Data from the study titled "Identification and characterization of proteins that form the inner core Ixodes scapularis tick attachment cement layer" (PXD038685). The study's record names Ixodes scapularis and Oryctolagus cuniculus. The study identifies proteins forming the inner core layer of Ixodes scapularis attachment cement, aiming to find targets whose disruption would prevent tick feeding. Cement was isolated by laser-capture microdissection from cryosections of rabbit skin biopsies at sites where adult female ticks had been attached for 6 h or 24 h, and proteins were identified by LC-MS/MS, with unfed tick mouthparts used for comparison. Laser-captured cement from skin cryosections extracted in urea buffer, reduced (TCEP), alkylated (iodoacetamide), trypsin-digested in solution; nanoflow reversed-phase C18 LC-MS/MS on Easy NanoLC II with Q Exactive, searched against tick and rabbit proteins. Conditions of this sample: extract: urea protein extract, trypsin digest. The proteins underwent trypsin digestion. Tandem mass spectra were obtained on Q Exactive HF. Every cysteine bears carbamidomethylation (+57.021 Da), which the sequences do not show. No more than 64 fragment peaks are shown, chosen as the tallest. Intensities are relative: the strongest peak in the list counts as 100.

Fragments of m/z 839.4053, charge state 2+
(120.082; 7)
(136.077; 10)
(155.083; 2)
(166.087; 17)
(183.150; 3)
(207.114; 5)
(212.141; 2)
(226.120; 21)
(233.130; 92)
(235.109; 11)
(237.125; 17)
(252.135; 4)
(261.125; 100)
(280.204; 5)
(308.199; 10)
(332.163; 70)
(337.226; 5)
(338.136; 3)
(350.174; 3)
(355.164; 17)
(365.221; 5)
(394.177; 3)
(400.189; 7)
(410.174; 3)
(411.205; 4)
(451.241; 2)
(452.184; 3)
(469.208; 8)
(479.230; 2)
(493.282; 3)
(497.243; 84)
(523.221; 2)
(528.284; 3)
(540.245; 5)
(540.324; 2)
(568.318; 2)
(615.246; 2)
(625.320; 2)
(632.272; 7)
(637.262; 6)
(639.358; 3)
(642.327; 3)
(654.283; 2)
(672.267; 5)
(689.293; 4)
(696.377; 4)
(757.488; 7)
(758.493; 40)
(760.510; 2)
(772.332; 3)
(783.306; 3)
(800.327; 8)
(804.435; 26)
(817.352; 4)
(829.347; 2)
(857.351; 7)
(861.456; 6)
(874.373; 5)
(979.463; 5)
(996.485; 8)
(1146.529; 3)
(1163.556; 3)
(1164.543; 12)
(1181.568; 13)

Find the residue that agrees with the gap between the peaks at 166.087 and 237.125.
They sit 71.038 apart, and that matches alanine (A) (residue mass 71.037).

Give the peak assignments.
* 166.087 = y1+
* 237.125 = y2+
* 400.189 = y3+
* 497.243 = y4+
* 804.435 = y7+
* 861.456 = y8+
* 411.205 = b5+
* 540.245 = b6+
* 654.283 = b7+
* 817.352 = b8+
* 874.373 = b9+
* 1181.568 = b12+
* 479.230 = y4-H2O+
* 394.177 = b5-NH3+
* 523.221 = b6-NH3+
* 637.262 = b7-NH3+
* 800.327 = b8-NH3+
* 857.351 = b9-NH3+
* 1163.556 = b12-H2O+
* 1164.543 = b12-NH3+
* 226.120 = int. GAP
* 252.135 = int. GPP
* 308.199 = int. PPI
* 332.163 = int. PYA
* 355.164 = int. PQE
* 365.221 = int. GPPI
* 469.208 = int. PQEN
* 568.318 = int. PPIPY
* 632.272 = int. PQENY
* 639.358 = int. PPIPYA
* 689.293 = int. PQENYG
* 120.082 = imm F
* 136.077 = imm Y

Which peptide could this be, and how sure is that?
- GGAPQENYGPPIPYAF, probability 0.99

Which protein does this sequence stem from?
Cuticular protein, putative (8026846, B7PA48, Ixodes scapularis), residues 19 to 34.